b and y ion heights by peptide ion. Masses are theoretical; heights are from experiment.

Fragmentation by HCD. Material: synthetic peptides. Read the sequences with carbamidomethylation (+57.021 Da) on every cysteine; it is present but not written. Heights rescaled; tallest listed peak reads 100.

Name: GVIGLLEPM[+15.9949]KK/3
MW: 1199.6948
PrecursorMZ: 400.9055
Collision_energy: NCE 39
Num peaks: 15
147.113 44 y1
157.097 24 b2
260.152 3 y4++
270.181 22 b3
275.208 38 y2
327.203 9 b4
422.243 14 y3
437.757 2 y7++
440.287 1 b5
466.268 3 y8++
519.296 100 y4
648.339 10 y5
761.423 12 y6
874.507 1 y7
931.528 3 y8

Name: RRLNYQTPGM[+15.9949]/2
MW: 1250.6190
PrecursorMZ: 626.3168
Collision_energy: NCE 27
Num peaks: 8
166.053 43 y1
223.075 7 y2
313.210 6 b2
320.127 100 y3
416.233 12 b6++
421.175 20 y4
466.757 61 b7++
543.794 27 b9++

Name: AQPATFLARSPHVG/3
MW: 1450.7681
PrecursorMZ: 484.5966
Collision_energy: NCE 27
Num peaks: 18
175.108 3 y2
200.103 31 b2
312.167 1 y3
409.219 2 y4
418.741 1 y8++
469.241 2 b5
492.275 1 y9++
496.251 1 y5
542.799 7 y10++
578.317 6 y11++
616.309 1 b6
626.844 100 y12++
652.353 1 y6
723.390 5 y7
836.474 3 y8
983.542 3 y9
1084.590 3 y10
1155.627 1 y11

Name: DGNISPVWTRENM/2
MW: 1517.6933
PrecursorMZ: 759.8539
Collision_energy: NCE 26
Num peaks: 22
150.058 3 y1
173.056 5 b2
264.101 3 y2
287.099 73 b3
393.144 1 y3
400.183 24 b4
487.215 31 b5
516.750 15 y8++
549.245 7 y4
560.266 11 y9++
584.267 2 b6
616.808 1 y10++
650.293 21 y5
683.336 5 b7
836.372 25 y6
935.440 4 y7
970.463 3 b9
1032.493 100 y8
1119.525 66 y9
1126.564 2 b10
1232.609 3 y10
1255.607 1 b11

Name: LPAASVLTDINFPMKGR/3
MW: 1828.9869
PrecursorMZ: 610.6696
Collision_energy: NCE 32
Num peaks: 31
175.119 9 y1
211.144 30 b2
232.140 12 y2
282.181 19 b3
294.668 17 y5++
353.218 11 b4
360.235 5 y3
368.202 13 y6++
425.224 5 y7++
440.250 4 b5
481.766 16 y8++
491.276 9 y4
539.319 15 b6
588.329 100 y5
589.803 27 y10++
646.345 42 y11++
652.403 5 b7
695.879 15 y12++
735.397 26 y6
739.395 31 y13++
774.914 42 y14++
810.432 44 y15++
849.440 42 y7
858.959 16 y16++
868.477 22 b9
962.524 14 y8
981.562 4 b10
1077.551 16 y9
1095.604 2 b11
1178.599 23 y10
1291.683 13 y11

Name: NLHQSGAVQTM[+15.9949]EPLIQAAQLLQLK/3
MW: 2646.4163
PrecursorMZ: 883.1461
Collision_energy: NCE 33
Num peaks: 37
147.113 30 y1
228.134 14 b2
260.197 32 y2
354.675 3 b7++
365.193 36 b3
388.255 46 y3
404.209 8 b8++
407.263 10 y7++
468.238 12 b9++
493.252 37 b4
501.340 48 y4
506.811 4 y9++
518.762 22 b10++
580.284 31 b5
592.280 10 b11++
614.424 32 y5
637.305 16 b6
656.801 21 b12++
668.422 37 y12++
705.328 17 b13++
708.342 93 b7
742.482 30 y6
761.870 10 b14++
807.411 100 b8
813.519 64 y7
818.412 4 b15++
884.556 78 y8
935.469 63 b9
1012.615 97 y9
1036.517 20 b10
1125.699 47 y10
1183.552 13 b11
1238.783 14 y11
1312.595 42 b12
1335.836 74 y12
1464.878 11 y13
1522.732 8 b14

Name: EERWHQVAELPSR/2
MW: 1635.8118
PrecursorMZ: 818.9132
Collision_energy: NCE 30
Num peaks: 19
175.119 18 y1
359.204 16 y3
415.194 16 b3
472.288 52 y4
583.273 13 b9++
639.815 4 b10++
672.367 12 y6
689.871 39 y11++
738.332 6 b5
754.392 100 y12++
771.436 6 y7
866.390 5 b6
899.495 12 y8
965.459 4 b7
1036.553 16 y9
1165.538 37 b9
1222.633 14 y10
1278.623 21 b10
1462.707 7 b12

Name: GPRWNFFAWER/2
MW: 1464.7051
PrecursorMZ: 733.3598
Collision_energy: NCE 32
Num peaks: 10
175.119 100 y1
311.183 42 b3
708.346 18 y5
758.373 18 b6
855.415 17 y6
905.442 23 b7
969.458 36 y7
976.479 66 b8
1155.537 69 y8
1291.601 45 b10

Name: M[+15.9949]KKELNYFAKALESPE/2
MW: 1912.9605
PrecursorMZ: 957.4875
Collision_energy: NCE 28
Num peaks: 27
245.113 100 y2
332.145 37 y3
404.233 6 b3
461.188 5 y4
533.275 9 b4
635.337 9 b10++
646.359 11 b5
670.855 17 b11++
727.397 22 b12++
760.402 11 b6
773.404 13 y7
791.919 36 b13++
819.922 9 y14++
835.435 58 b14++
844.441 11 y8
883.961 14 b15++
883.970 14 y15++
923.466 8 b7
991.509 8 y9
1070.534 8 b8
1141.571 10 b9
1154.573 6 y10
1268.616 7 y11
1269.666 6 b10
1381.700 6 y12
1638.837 7 y14
1669.862 10 b14

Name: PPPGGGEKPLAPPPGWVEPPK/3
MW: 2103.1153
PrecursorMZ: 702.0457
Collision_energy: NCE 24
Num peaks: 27
147.113 3 y1
195.113 10 b2
244.166 3 y2
341.218 32 y3
409.214 4 b9++
455.245 2 y8++
465.756 8 b10++
470.261 2 y4
501.274 42 b11++
503.771 15 y9++
549.801 19 b12++
552.298 100 y10++
587.816 4 y11++
592.273 5 b7
598.327 6 b13++
720.367 9 b8
817.420 2 b9
817.938 2 b17++
882.459 13 b18++
909.483 9 y8
930.504 6 b10
955.512 32 y19++
1001.541 35 b11
1004.039 3 y20++
1006.536 18 y9
1103.588 34 y10
1174.625 5 y11